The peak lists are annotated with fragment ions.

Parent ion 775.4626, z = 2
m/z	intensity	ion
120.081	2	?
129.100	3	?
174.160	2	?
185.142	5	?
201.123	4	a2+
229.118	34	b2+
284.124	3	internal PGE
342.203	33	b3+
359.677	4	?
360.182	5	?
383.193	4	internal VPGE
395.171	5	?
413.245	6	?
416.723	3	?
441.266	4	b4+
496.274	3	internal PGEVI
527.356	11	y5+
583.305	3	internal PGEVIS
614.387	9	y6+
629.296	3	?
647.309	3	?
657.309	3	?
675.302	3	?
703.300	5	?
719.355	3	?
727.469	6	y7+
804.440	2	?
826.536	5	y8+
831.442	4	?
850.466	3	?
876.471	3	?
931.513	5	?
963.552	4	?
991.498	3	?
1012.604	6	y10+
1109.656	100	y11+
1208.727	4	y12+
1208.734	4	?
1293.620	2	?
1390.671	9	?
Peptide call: VEIVPGEVISPGLIK
Assignment confidence: 99%
Formula: C72H124N16O21 | Intensity explained: 71% | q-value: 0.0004 | Measured neutral mass: 1548.911 Da | Residues the ladder does not order: V1-E2, G6-E7, P11-K15

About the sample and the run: Cleavage enzyme: trypsin.